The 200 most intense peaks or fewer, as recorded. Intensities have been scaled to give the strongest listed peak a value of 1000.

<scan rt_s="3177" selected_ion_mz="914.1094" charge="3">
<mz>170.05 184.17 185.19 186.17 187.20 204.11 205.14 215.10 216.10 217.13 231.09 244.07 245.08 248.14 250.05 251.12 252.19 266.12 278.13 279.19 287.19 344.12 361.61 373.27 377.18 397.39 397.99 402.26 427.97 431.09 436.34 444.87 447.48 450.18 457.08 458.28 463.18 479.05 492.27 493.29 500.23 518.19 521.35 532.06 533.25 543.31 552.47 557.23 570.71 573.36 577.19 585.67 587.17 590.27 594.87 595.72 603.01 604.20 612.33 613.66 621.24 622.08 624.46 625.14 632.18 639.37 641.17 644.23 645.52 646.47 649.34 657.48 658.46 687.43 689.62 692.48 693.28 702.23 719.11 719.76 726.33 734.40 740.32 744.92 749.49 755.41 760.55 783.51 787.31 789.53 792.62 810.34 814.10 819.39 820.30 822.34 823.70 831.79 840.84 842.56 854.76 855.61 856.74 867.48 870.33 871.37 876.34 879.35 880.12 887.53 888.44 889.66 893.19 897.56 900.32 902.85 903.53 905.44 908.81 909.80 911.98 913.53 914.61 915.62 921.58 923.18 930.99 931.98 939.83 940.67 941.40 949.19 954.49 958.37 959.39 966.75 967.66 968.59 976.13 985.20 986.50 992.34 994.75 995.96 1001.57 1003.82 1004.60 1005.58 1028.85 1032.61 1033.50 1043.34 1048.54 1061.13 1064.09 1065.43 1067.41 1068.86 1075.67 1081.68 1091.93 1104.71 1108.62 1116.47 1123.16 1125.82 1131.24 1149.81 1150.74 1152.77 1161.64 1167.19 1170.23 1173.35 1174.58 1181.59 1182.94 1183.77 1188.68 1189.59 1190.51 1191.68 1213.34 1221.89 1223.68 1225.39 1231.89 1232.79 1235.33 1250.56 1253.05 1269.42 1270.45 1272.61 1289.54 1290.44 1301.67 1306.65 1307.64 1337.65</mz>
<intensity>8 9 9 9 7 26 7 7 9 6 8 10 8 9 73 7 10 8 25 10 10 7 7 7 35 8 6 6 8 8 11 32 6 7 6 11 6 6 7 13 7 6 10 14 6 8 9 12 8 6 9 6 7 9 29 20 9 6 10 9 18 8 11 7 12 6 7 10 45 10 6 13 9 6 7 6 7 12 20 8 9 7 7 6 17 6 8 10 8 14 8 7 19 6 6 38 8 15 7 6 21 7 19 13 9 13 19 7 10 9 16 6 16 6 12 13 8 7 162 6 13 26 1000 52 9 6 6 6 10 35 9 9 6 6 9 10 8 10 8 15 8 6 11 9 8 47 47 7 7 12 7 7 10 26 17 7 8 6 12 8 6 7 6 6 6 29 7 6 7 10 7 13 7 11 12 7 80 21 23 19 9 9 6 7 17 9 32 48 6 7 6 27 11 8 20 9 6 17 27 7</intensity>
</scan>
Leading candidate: NYVDEIKGIASNFTGQDQDIRGDGK
Match confidence: 0.99
Other possibilities: nothing close
Calculated monoisotopic mass: 2739.3100 Da
Explained intensity: 13%
Backbone bonds with an ion: 13 of 24
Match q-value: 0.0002
Organism: Ruminiclostridium cellulolyticum
Measured neutral mass: 2739.306 Da
Residues the ladder does not order: K7-I9, A10-N12, G15-D17, D19-D23, G24-K25
Fragment ions:
  204.11 y2 +GK
  760.55 y7
  888.44 y8 +Q
  444.87 y8++
  1188.68 y11 +GQD
  594.87 y11++
  1289.54 y12 +T
  719.11 y13++ +F
  854.76 y16++ +ASN
  876.34 y24+++
  278.13 b2 +NY
  377.18 b3 +V
  492.27 b4 +D
  621.24 b5 +E
  734.40 b6 +I
  1032.61 b9 +KGI
  1269.42 b23++
  250.05 a2
  622.08 b5 isotope
  1033.50 b9 isotope
  1189.59 y11 isotope
  1290.44 y12 isotope

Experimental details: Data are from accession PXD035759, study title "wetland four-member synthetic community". Digestion of the proteins employed trypsin. Which instrument and fragmentation? LTQ Orbitrap Elite and HCD. Low-resolution MS/MS; allow 0.5 m/z on fragment masses.